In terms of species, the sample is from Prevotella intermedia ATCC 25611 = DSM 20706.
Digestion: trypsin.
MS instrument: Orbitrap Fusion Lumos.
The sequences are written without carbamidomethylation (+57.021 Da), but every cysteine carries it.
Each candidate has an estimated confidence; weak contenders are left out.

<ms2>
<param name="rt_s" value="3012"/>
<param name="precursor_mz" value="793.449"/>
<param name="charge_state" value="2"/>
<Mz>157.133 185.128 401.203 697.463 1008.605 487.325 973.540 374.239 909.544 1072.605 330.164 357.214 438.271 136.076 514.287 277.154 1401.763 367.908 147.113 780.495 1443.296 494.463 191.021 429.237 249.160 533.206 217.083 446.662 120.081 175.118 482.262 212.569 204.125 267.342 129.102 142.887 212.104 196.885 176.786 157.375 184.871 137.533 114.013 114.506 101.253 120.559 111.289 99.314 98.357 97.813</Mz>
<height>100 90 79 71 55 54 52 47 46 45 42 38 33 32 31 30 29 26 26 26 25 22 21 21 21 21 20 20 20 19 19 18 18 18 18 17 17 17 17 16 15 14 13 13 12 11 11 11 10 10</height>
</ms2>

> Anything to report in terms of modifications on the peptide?
Yep: oxidation on M8.

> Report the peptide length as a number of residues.
Residue count: 14.

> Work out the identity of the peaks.
| m/z | ion |
|---|---|
| 147.113 | y1 |
| 374.239 | y3 |
| 487.325 | y4 |
| 697.463 | y6 |
| 973.540 | y8 |
| 1072.605 | y9 |
| 1401.763 | y12 |
| 185.128 | b2 |
| 401.203 | b4 |
| 514.287 | b5 |
| 129.102 | y1-H2O |
| 357.214 | y3-NH3 |
| 780.495 | y7-CH4SO |
| 909.544 | y8-CH4SO |
| 1008.605 | y9-CH4SO |
| 157.133 | a2 |
| 217.083 | int TD |
| 330.164 | int ITD |
| 429.237 | int TDLV |
| 438.271 | int PIIN |

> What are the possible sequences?
AITDLVEM(ox)PIINLK
Match confidence: high, 99%
Not ruled out: -

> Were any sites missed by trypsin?
None were missed.

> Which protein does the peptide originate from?
UvrABC system protein A (uvrA, A0A0S3UI29), residues 426 to 439 (other genes whose proteins hold it: 1).

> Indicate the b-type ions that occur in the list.
b2, b4 and b5.